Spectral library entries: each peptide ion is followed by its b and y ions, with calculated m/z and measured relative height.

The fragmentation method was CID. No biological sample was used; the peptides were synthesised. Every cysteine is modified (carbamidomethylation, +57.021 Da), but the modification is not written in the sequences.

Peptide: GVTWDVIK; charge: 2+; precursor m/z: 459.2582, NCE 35
[147.113]=357 = y1
[157.097]=1327 = b2
[237.650]=24 = y4^2+
[258.145]=804 = b3
[260.197]=779 = y2
[359.265]=270 = y3
[381.213]=6684 = y6^2+
[430.747]=1173 = y7^2+
[444.224]=285 = b4
[474.292]=504 = y4
[559.251]=176 = b5
[658.320]=344 = b6
[660.372]=2043 = y5
[761.419]=9999 = y6
[771.404]=1229 = b7
[860.488]=176 = y7

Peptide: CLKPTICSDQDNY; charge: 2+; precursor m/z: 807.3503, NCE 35
[274.122]=1332 = b2
[296.124]=806 = y2
[357.204]=11 = b6^2+
[402.217]=1899 = b3
[411.151]=596 = y3
[437.220]=95 = b7^2+
[499.270]=118 = b4
[538.249]=202 = b9^2+
[539.210]=838 = y4
[600.317]=1306 = b5
[602.278]=612 = b10^2+
[654.237]=904 = y5
[659.792]=1836 = b11^2+
[670.793]=516 = y11^2+
[713.401]=9999 = b6
[716.813]=7309 = b12^2+
[727.335]=319 = y12^2+
[741.269]=2585 = y6
[873.432]=4043 = b7
[901.299]=7299 = y7
[960.464]=1595 = b8
[1014.383]=1291 = y8
[1075.491]=3115 = b9
[1115.431]=246 = y9
[1203.550]=3054 = b10
[1212.484]=7548 = y10
[1318.577]=2900 = b11
[1340.579]=2113 = y11
[1432.620]=151 = b12
[1453.663]=52 = y12

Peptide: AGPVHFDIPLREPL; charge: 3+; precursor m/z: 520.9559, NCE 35
[226.119]=44 = b3
[229.155]=337 = y2
[305.161]=70 = b6^2+
[314.195]=23 = y5^2+
[325.187]=126 = b4
[358.197]=120 = y3
[362.674]=9999 = b7^2+
[362.721]=9999 = y6^2+
[419.216]=3755 = b8^2+
[419.263]=3755 = y7^2+
[462.246]=1203 = b5
[467.743]=2802 = b9^2+
[476.777]=290 = y8^2+
[514.298]=564 = y4
[524.285]=111 = b10^2+
[602.335]=273 = b11^2+
[609.314]=249 = b6
[618.840]=292 = y10^2+
[627.382]=689 = y5
[666.857]=1936 = b12^2+
[715.383]=1467 = b13^2+
[716.901]=1066 = y12^2+
[724.341]=5458 = b7
[724.435]=5458 = y6
[745.412]=164 = y13^2+
[837.425]=3689 = b8
[837.519]=3689 = y7
[934.478]=11 = b9
[952.546]=13 = y8
[1099.615]=12 = y9
[1332.706]=7 = b12

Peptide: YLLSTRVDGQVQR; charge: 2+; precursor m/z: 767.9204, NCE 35
[277.155]=420 = b2
[303.178]=217 = y2
[351.680]=19 = y6^2+
[390.239]=116 = b3
[401.214]=62 = y7^2+
[402.246]=295 = y3
[417.248]=60 = b7^2+
[477.271]=84 = b4
[479.265]=97 = y8^2+
[503.272]=41 = b9^2+
[529.789]=240 = y9^2+
[530.305]=325 = y4
[567.301]=162 = b10^2+
[573.305]=208 = y10^2+
[578.318]=94 = b5
[587.326]=9999 = y5
[616.835]=99 = b11^2+
[629.847]=265 = y11^2+
[680.865]=116 = b12^2+
[686.389]=277 = y12^2+
[702.353]=993 = y6
[734.420]=1005 = b6
[801.421]=1081 = y7
[833.488]=288 = b7
[948.515]=9682 = b8
[957.522]=15 = y8
[1005.536]=147 = b9
[1058.570]=55 = y9
[1133.595]=551 = b10
[1145.602]=30 = y10
[1232.663]=668 = b11
[1258.686]=21 = y11
[1360.722]=1059 = b12
[1371.770]=36 = y12

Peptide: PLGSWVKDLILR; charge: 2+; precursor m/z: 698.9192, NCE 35
[211.144]=331 = b2
[268.166]=620 = b3
[288.203]=655 = y2
[355.198]=770 = b4
[379.250]=72 = y6^2+
[401.287]=626 = y3
[442.237]=133 = b8^2+
[514.371]=4812 = y4
[521.824]=399 = y8^2+
[541.277]=865 = b5
[555.321]=181 = b10^2+
[565.340]=1010 = y9^2+
[593.851]=9999 = y10^2+
[629.398]=3606 = y5
[640.345]=2483 = b6
[650.393]=4992 = y11^2+
[757.493]=6464 = y6
[768.440]=798 = b7
[856.561]=5351 = y7
[883.467]=2127 = b8
[996.551]=584 = b9
[1042.641]=2903 = y8
[1109.635]=913 = b10
[1129.673]=1030 = y9
[1186.694]=3249 = y10
[1222.719]=1133 = b11
[1299.778]=302 = y11

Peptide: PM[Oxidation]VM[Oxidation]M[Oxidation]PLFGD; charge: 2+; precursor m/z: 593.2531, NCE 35
[191.066]=1901 = y2
[245.095]=643 = b2
[338.135]=4996 = y3
[344.164]=601 = b3
[451.219]=479 = y4
[491.199]=930 = b4
[548.271]=7547 = y5
[638.235]=7444 = b5
[695.307]=1142 = y6
[735.287]=89 = b6
[842.342]=571 = y7
[848.371]=9999 = b7
[941.411]=122 = y8
[995.440]=6993 = b8
[1052.461]=127 = b9